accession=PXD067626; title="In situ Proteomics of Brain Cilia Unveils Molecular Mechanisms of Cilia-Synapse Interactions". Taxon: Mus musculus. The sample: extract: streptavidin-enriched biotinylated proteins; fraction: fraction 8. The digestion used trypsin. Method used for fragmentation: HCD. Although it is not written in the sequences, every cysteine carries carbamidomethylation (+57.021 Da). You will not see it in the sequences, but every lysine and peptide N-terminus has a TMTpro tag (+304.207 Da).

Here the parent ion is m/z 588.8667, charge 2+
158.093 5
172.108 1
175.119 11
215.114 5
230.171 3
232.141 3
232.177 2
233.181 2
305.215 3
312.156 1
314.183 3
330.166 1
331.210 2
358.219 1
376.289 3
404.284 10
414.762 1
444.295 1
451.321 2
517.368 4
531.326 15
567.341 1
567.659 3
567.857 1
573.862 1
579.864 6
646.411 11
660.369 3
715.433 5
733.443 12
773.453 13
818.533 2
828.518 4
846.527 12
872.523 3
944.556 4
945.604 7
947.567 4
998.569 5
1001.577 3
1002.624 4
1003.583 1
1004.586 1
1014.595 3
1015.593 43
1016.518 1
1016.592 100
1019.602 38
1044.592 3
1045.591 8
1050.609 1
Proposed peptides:
1. VLESLVGR [0.99]
Modified residues: only the fixed ones
Explained intensity: 38%
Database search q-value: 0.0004
Source protein: Dynamin-1-like protein (Dnm1l, Q8K1M6)
Precursor neutral mass: 1175.719 Da
Fragment ions:
175.119: y1
232.141: y2
331.210: y3
444.295: y4
531.326: y5
660.369: y6
773.453: y7
404.284: b1
517.368: b2
646.411: b3
733.443: b4
846.527: b5
945.604: b6
1002.624: b7
158.093: y1-17
215.114: y2-17
314.183: y3-17
715.433: b4-18
828.518: b5-18
376.289: a1
818.533: a5
579.864: prec-18^2
312.156: int LES-18
330.166: int LES
305.215: tag ion